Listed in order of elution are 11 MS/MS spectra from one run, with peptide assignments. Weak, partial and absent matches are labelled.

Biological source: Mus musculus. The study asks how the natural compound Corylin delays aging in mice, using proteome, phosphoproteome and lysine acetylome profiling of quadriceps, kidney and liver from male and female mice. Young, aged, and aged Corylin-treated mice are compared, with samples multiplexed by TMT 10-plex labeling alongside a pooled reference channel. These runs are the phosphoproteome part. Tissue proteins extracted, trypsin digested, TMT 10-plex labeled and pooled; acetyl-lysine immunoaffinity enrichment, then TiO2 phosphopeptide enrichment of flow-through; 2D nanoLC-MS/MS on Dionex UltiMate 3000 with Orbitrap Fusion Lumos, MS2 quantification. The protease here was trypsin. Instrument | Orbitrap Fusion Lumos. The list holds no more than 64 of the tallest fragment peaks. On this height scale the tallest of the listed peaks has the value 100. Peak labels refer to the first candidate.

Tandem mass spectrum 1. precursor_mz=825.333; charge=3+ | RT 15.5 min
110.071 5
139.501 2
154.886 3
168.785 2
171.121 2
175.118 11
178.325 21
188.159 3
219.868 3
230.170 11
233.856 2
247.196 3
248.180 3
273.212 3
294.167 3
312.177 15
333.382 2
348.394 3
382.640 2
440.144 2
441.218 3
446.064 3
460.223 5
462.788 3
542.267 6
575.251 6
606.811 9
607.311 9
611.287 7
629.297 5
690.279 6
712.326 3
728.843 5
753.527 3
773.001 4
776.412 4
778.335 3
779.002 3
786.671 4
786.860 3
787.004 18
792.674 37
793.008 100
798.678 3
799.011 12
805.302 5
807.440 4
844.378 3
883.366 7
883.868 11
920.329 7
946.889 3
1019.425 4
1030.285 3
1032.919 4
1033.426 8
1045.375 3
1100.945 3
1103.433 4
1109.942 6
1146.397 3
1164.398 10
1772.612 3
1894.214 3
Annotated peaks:
175.118,y1 +R
312.177,y2 +H
441.218,y3 +E
542.267,y4 +T
460.223,b2 +(tmt)-DD
575.251,b3 +D
690.279,b4 +D
805.302,b5 +D
920.329,b6 +D
1164.398,b8 +ED
883.366,b11^2 +K(tmt)ED
294.167,y2-H2O
611.287,y5-H3PO4
606.811,y8-H3PO4^2
728.843,y10-H3PO4^2
1146.397,b8-H2O
1032.919,b14-H3PO4^2
792.674,prec-H3PO4^3
110.071,H immonium
230.170,tag ion
607.311,y8-H3PO4^2+i
793.008,prec-H3PO4^3+i
883.868,b11^2+i
1033.426,b14-H3PO4^2+i
What it could be:
1. (tmt)-DDDDDDEDK(tmt)EDS(ph)TEHR [0.98]
Explained intensity: 64%; Termini: one end was not made by the enzyme

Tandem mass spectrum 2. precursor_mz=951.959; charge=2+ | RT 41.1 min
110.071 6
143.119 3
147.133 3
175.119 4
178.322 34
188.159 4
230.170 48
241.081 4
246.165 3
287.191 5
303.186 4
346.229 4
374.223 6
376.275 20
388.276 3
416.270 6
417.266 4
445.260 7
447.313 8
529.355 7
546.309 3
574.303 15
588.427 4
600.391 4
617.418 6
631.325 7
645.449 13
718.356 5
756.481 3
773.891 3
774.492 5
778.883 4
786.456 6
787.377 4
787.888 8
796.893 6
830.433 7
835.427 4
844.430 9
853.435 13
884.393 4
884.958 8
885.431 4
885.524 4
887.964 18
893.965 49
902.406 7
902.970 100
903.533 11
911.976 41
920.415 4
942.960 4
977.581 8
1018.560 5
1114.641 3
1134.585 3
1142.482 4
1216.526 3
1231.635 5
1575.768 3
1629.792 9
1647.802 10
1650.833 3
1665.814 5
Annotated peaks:
588.427,y3 +K(tmt)LV
645.449,y4 +G
774.492,y5 +E
903.533,y6 +E
1018.560,y7 +D
287.191,b1 +(tmt)-G
374.223,b2 +S
445.260,b3 +A
574.303,b4 +E
631.325,b5 +G
718.356,b6 +S
756.481,y5-H2O
885.524,y6-H2O
1231.635,y10-H3PO4
787.377,b7-H3PO4
902.406,b8-H3PO4
787.888,b12-H3PO4^2
844.430,b13-H3PO4^2
346.229,a2
417.266,a3
546.309,a4
902.970,prec-H3PO4^2
942.960,prec-H2O^2
230.170,tag ion
What it could be:
1. (tmt)-GSAEGSS(ph)DEEGK(tmt)LV [0.95]
Explained intensity: 46%; Termini: one end was not made by the enzyme

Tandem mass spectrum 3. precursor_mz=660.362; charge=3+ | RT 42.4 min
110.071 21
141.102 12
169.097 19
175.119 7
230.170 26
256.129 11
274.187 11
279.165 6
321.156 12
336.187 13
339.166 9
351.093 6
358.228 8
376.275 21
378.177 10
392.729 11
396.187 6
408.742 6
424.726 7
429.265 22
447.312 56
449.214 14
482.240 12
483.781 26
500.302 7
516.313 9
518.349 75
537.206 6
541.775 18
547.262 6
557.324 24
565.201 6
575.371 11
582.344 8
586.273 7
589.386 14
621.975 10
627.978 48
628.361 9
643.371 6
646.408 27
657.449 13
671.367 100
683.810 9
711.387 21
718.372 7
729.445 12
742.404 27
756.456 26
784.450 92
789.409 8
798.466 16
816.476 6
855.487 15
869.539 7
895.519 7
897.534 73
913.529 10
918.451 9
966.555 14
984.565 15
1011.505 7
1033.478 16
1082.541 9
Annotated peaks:
447.312,y2 +K(tmt)A
518.349,y3 +A
589.386,y4 +A
646.408,y5 +G
1082.541,y9
541.775,y9^2
358.228,b2 +(tmt)-GA
429.265,b3 +A
557.324,b4 +Q
671.367,b5 +N
784.450,b6 +I
897.534,b7 +I
729.445,y6-H3PO4
816.476,y7-H3PO4
408.742,y7-H3PO4^2
449.214,y7-NH3^2
984.565,y9-H3PO4
643.371,a5
756.456,a6
869.539,a7
141.102,PA-CO internal
169.097,PA internal
256.129,PAS internal
565.201,PAST(ph)GA internal
230.170,tag ion
What it could be:
1. (tmt)-GAAQNIIPAST(ph)GAAK(tmt)A [0.55]
2. (tmt)-GAAQNIIPAS(ph)TGAAK(tmt)A [0.45]
Same sequence; the site is what is uncertain.

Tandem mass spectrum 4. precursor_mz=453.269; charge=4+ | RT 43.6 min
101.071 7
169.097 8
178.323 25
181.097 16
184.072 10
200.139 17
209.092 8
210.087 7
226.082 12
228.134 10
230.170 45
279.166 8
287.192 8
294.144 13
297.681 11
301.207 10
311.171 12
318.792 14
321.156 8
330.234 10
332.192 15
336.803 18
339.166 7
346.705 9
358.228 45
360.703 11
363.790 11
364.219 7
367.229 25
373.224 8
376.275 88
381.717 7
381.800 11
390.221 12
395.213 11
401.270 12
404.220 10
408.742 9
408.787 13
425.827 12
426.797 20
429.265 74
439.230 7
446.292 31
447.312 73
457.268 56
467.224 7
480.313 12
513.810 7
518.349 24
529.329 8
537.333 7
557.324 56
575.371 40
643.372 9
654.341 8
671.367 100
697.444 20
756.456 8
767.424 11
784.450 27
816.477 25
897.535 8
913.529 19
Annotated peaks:
376.275,y1 +K(tmt)
447.312,y2 +A
518.349,y3 +A
575.371,y4 +G
373.224,y6^2 +S(-h2o)T
816.477,y7 +A
408.742,y7^2
913.529,y8 +P
457.268,y8^2
513.810,y9^2 +I
287.192,b1 +(tmt)-G
358.228,b2 +A
429.265,b3 +A
557.324,b4 +Q
671.367,b5 +N
784.450,b6 +I
897.535,b7 +I
364.219,y6-H2O^2
654.341,b5-NH3
767.424,b6-NH3
330.234,a2
401.270,a3
529.329,a4
643.372,a5
756.456,a6
169.097,PA internal
200.139,NI-CO internal
228.134,NI internal
339.166,PAS(-h2o)T internal
467.224,PAS(-h2o)TGA internal
101.071,Q immonium
230.170,tag ion
What it could be:
1. (tmt)-GAAQNIIPAS(-h2o)TGAAK(tmt) [0.60]
2. (tmt)-GAAQNIIPAST(-h2o)GAAK(tmt) [0.25]
Same sequence; the site is what is uncertain.

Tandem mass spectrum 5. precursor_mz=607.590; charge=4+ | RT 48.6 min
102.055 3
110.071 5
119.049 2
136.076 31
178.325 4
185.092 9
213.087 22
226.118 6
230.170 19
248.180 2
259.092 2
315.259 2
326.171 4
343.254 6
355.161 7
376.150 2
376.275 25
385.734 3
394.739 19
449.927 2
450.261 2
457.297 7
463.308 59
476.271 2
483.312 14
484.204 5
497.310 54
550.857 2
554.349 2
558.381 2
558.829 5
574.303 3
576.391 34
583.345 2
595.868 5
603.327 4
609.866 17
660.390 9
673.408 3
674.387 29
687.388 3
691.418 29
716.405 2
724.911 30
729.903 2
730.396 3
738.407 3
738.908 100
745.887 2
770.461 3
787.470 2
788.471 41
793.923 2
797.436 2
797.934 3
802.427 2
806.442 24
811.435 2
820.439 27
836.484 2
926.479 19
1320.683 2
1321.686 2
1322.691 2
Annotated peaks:
376.275,y1 +K(tmt)
463.308,y2 +S
576.391,y3 +L
691.418,y4 +D
788.471,y5 +P
394.739,y5^2
476.271,y6^2 +Y
603.327,y11^3
343.254,b1 +(tmt)-L
457.297,b2 +N
609.866,b6^2
674.387,b7^2 +E
738.908,b8^2 +E
820.439,b9^2 +Y
926.479,b11^2 +PD
558.381,y3-H2O
673.408,y4-H2O
770.461,y5-H2O
385.734,y5-H2O^2
729.903,b8-H2O^2
730.396,b8-NH3^2
811.435,b9-H2O^2
315.259,a1
185.092,PD-CO internal
213.087,PD internal
259.092,EE internal
326.171,PDL internal
376.150,YPD internal
102.055,E immonium
136.076,Y immonium
230.170,tag ion
What it could be:
1. (tmt)-LNYK(tmt)P(ox)QEEYPDLSK(tmt) [0.40]

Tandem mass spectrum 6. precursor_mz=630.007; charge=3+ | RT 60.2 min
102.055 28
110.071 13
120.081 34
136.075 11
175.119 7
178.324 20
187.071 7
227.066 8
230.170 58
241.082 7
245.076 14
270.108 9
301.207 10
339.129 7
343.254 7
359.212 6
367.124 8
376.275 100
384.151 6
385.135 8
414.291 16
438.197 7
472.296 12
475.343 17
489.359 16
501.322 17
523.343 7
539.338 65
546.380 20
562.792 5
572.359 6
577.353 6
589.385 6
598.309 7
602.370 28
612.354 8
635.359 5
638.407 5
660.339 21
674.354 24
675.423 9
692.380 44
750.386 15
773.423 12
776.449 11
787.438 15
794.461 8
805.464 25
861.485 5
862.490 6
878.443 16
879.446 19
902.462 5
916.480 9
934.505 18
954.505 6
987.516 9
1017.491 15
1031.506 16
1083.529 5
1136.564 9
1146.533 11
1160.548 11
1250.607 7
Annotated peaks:
376.275,y1 +K(tmt)
539.338,y2 +Y
638.407,y3 +V
954.505,y6 +SDN
343.254,b1 +(tmt)-I
414.291,b2 +A
577.353,b3 +Y
692.380,b4 +D
805.464,b5 +L
934.505,b6 +Q(deam)
1136.564,b8 +SD
1250.607,b9 +N
136.075,Y immonium
230.170,tag ion
What it could be:
1. (tmt)-IAYDLQ(deam)SDNVYK(tmt) [0.99]
Explained intensity: 39%

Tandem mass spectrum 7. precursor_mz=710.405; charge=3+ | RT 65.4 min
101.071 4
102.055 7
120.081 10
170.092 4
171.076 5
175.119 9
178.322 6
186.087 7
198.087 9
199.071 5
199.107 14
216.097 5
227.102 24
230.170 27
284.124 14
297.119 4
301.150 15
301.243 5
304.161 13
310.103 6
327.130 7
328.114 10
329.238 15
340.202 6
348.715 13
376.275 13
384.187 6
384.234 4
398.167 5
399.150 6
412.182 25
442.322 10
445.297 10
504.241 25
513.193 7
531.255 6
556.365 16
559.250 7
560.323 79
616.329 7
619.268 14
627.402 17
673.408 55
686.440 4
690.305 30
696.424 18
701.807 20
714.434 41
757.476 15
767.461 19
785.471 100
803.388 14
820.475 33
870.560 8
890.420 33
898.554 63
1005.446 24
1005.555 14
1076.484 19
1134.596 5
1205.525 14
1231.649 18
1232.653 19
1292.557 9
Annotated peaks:
376.275,y1 +K(tmt)
445.297,y2 +S(-h2o)
560.323,y3 +D
673.408,y4 +I
820.475,y5 +F
1005.555,y7 +GQ
1134.596,y8 +E
1231.649,y9 +P
616.329,y9^2
329.238,b1 +(tmt)-V
442.322,b2 +L
556.365,b3 +N
627.402,b4 +A
714.434,b5 +S
785.471,b6 +A
898.554,b7 +I
696.424,b5-H2O
767.461,b6-H2O
301.243,a1
686.440,a5
757.476,a6
870.560,a7
186.087,NA internal
199.107,PE-CO internal
227.102,PE internal
284.124,PEG internal
412.182,PEGQ internal
504.241,QFID internal
559.250,PEGQF internal
101.071,Q immonium
102.055,E immonium
120.081,F immonium
230.170,tag ion
1232.653,y9+i
What it could be:
1. (tmt)-VLNASAIPEGQFIDS(-h2o)K(tmt) [0.80]
2. (tmt)-VLNASAIPEGQFID(-h2o)SK(tmt) [0.10]
Same sequence; the site is what is uncertain.

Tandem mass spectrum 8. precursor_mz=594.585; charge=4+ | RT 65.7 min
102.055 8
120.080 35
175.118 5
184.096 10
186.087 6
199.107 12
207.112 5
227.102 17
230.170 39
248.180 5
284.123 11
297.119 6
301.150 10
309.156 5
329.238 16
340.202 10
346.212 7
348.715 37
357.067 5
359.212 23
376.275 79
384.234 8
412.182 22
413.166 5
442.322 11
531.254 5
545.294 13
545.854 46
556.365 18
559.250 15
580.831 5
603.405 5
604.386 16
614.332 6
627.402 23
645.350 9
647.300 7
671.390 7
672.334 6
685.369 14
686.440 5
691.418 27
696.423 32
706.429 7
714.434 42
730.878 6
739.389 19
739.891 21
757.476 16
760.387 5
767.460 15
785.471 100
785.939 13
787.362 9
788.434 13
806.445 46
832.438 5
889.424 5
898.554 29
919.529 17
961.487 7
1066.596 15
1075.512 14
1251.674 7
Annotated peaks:
376.275,y1 +K(tmt)
604.386,y2 +K(succ)
691.418,y3 +S
346.212,y3^2
806.445,y4 +D
919.529,y5 +I
1066.596,y6 +F
1251.674,y8 +GQ
739.389,y10^2 +PE
329.238,b1 +(tmt)-V
442.322,b2 +L
556.365,b3 +N
627.402,b4 +A
714.434,b5 +S
785.471,b6 +A
898.554,b7 +I
788.434,y4-H2O
730.878,y10-NH3^2
696.423,b5-H2O
767.460,b6-H2O
686.440,a5
757.476,a6
186.087,NA internal
199.107,PE-CO internal
227.102,PE internal
284.123,PEG internal
412.182,PEGQ internal
559.250,PEGQF internal
672.334,PEGQFI internal
102.055,E immonium
120.080,F immonium
230.170,tag ion
739.891,y10^2+i
What it could be:
1. (tmt)-VLNASAIPEGQFIDSK(succ)K(tmt) [0.90]
Explained intensity: 70%

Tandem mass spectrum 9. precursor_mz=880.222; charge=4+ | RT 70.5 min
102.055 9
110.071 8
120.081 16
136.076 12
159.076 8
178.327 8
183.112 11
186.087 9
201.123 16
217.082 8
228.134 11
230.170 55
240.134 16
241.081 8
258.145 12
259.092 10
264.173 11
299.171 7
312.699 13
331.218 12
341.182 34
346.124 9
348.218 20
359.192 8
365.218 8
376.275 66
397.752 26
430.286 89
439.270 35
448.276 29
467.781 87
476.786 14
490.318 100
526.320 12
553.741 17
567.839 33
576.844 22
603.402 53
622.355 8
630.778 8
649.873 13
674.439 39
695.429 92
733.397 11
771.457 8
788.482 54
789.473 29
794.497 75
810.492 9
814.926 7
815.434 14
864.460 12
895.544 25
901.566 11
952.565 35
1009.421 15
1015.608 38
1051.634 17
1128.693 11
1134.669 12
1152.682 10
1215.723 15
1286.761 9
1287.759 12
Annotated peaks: -
What it could be: unknown

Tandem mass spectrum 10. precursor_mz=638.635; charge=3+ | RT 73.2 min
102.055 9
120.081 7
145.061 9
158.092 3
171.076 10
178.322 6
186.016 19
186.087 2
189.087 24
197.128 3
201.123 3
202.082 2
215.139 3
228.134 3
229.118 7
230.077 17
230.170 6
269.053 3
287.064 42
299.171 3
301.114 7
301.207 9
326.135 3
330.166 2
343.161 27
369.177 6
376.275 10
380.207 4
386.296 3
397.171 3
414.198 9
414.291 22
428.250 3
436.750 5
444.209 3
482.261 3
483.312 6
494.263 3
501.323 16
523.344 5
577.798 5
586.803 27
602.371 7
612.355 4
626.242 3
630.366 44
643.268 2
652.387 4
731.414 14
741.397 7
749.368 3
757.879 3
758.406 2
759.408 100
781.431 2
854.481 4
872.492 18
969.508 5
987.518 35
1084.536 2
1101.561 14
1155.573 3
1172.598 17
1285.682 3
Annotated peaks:
186.016,y1 +S(ph)
287.064,y2 +T
301.207,b1 +(tmt)-A
414.291,b2 +I
501.323,b3 +S
630.366,b4 +E
759.408,b5 +E
872.492,b6 +L
987.518,b7 +D
1101.561,b8 +N
1172.598,b9 +A
1285.682,b10 +L
189.087,y2-H3PO4
269.053,y2-H2O
483.312,b3-H2O
612.355,b4-H2O
741.397,b5-H2O
854.481,b6-H2O
969.508,b7-H2O
1084.536,b8-NH3
1155.573,b9-NH3
386.296,a2
602.371,a4
731.414,a5
158.092,NA-CO internal
186.087,NA internal
197.128,IT-H2O internal
201.123,IS internal
202.082,DN-CO internal
215.139,IT internal
228.134,LN internal
229.118,LD internal
230.077,DN internal
299.171,NAL internal
301.114,DNA internal
330.166,ISE internal
343.161,LDN internal
414.198,LDNA internal
444.209,NDIT internal
102.055,E immonium
230.170,tag ion
What it could be:
1. (tmt)-AISEELDNALNDITS(ph) [0.65]
2. (tmt)-AISEELDNALNDIT(ph)S [0.35]
Same sequence; the site is what is uncertain.

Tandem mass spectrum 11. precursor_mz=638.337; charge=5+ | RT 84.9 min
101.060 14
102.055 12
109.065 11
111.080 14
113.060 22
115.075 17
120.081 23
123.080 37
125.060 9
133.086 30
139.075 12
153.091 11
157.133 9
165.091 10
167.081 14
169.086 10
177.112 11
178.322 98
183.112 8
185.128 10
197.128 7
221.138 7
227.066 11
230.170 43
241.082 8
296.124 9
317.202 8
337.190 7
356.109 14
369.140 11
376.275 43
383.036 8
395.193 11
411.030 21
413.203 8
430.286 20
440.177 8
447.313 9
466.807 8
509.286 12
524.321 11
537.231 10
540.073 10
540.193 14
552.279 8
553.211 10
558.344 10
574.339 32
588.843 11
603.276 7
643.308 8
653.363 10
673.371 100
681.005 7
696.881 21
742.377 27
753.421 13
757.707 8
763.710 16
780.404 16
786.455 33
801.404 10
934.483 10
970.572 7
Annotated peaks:
466.807,y6^2
524.321,y7^2 +D
588.843,y8^2 +E
653.363,y9^2 +E
696.881,y10^2 +S
753.421,y11^2 +L
763.710,y18^3
801.404,y19^3 +I
317.202,b1 +(tmt)-S
430.286,b2 +L
558.344,b3 +Q
673.371,b4 +D
786.455,b5 +I
970.572,b7 +IA
102.055,E immonium
230.170,tag ion
What it could be:
1. (tmt)-SLQDIIAILGM(ox)DELSEEDK(tmt)LTVSR and a potassium ion in place of a proton (+37.956 Da), position not fixed by the fragments [0.90]